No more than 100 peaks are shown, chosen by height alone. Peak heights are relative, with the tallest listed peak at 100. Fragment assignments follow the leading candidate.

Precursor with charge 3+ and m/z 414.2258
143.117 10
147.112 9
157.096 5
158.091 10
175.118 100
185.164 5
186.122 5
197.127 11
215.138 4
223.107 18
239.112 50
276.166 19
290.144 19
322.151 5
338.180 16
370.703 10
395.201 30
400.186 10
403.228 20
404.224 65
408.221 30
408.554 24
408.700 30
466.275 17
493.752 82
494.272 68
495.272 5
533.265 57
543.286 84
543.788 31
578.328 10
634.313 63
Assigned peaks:
mz,ion
175.118,y1
494.272,b5
404.224,y3
634.313,y5
533.265,y4
239.112,b2
395.201,b4
408.221,precursor-H2O 3+
408.554,precursor-H2O 3+ M+1
276.166,y2
466.275,a5
338.180,b3
197.127,int(LT-H2O)
158.091,y1-NH3
157.096,int(VG)
495.272,b5 M+1
215.138,int(LT)
Top hit: THVGVLTEQTR (99%)
Calculated monoisotopic mass: 1239.6571 Da
Share of listed intensity explained: 62%
Backbone bonds with an ion: 9 of 10
Precursor neutral mass: 1239.656 Da
Order not fixed by the main ion series: T1-H2

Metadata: The digest was prepared with trypsin. Run on Q Exactive HF.